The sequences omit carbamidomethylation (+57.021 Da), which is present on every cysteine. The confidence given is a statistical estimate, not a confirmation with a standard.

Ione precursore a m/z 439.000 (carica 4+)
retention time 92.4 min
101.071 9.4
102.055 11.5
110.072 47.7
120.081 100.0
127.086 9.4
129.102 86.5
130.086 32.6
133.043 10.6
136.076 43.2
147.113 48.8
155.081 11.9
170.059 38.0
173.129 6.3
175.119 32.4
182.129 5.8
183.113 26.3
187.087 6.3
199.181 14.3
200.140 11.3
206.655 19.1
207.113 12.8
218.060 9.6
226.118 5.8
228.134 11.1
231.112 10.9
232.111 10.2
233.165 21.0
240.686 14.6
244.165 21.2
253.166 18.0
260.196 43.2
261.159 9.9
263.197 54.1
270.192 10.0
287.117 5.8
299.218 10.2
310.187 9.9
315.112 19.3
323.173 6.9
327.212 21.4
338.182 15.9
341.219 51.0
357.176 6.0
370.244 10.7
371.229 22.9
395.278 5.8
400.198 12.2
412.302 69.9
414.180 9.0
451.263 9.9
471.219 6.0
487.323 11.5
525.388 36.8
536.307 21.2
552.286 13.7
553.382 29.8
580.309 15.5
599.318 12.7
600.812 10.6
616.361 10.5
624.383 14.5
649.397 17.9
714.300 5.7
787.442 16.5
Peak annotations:
ion	m/z
imm(Q)	101.071
imm(H)	110.072
b2-NH3++	127.086
y1-H2O	129.102
y1-NH3	130.086
imm(C(cam))	133.043
imm(Y)	136.076
y1	147.113
y4++	244.165
b2-NH3	253.166
y2	260.196
b2	270.192
a3	299.218
b3-NH3	310.187
internal PGC	315.112
b3	327.212
internal VQL	341.219
y3-H2O	370.244
y3-NH3	371.229
internal VYH	400.198
internal PGCV	414.180
y4	487.323
a5	525.388
y9++	552.286
b5	553.382
y10++	600.812
y5	624.383
internal PGCVYH	714.300
y6	787.442
Candidate peptides:
* LRGLLPGCVYHVQLK 90%
Formula: C80H133N23O19S
Bonds covered: 9 of 14
Observed mass: 1751.971 Da

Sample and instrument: Biological source: Homo sapiens. Cells stimulated with interleukin 1-beta, fractionated into cytoplasmic protein fraction, digested for bottom-up proteomics; data-dependent acquisition on a Q Exactive orbitrap, MaxQuant label-free quantification. Experimental condition: material: primary fibroblasts; treatment: interleukin 1-beta; extract: cytoplasmic fraction; method: Q Exactive, data-dependent, label-free. Peptides were generated by digestion with trypsin. Precursor fragmentation: HCD.